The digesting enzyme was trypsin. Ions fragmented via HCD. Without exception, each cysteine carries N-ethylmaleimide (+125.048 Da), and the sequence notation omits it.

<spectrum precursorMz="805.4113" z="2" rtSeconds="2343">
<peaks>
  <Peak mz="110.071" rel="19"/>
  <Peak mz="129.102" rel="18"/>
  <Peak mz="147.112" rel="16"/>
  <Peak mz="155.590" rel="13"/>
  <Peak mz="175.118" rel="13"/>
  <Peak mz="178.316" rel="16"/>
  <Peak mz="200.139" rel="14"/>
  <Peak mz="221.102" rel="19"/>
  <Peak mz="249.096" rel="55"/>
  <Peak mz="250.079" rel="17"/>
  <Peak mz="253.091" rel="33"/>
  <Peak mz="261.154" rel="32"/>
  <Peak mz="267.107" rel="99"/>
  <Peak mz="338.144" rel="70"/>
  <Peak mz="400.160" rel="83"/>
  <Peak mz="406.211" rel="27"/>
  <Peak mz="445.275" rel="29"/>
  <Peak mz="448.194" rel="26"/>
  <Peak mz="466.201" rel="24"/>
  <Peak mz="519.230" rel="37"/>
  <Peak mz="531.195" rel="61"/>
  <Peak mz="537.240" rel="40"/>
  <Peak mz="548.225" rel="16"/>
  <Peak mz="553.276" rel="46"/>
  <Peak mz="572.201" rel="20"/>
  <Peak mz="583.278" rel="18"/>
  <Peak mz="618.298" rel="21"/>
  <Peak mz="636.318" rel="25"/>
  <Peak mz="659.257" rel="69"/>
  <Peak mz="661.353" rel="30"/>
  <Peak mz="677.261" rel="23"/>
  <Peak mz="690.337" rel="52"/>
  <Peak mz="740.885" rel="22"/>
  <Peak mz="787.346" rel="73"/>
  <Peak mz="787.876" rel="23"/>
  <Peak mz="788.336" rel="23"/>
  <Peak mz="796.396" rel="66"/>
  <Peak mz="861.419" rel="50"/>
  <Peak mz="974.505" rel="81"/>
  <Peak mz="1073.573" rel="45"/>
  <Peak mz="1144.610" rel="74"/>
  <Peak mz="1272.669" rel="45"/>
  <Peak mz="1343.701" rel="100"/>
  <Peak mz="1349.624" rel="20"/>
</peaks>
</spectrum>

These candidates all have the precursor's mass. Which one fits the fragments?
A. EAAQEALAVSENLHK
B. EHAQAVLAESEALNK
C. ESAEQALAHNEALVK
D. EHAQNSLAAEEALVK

Option B. Totals of matched b and y ions: 2 for A, 16 for B, 2 for C and 8 for D.

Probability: 99%
Ion assignments: {"110.071": "immonium H", "129.102": "y1-H2O", "147.112": "y1", "249.096": "b2-H2O", "261.154": "y2", "267.107": "b2", "338.144": "b3", "445.275": "y4", "448.194": "b4-H2O", "466.201": "b4", "519.230": "b5-H2O", "537.240": "b5", "583.278": "b11²⁺", "618.298": "b6-H2O", "661.353": "y6", "740.885": "y14²⁺", "796.396": "precursor-H2O²⁺", "861.419": "y8", "974.505": "y9", "1073.573": "y10", "1144.610": "y11", "1272.669": "y12", "1343.701": "y13"}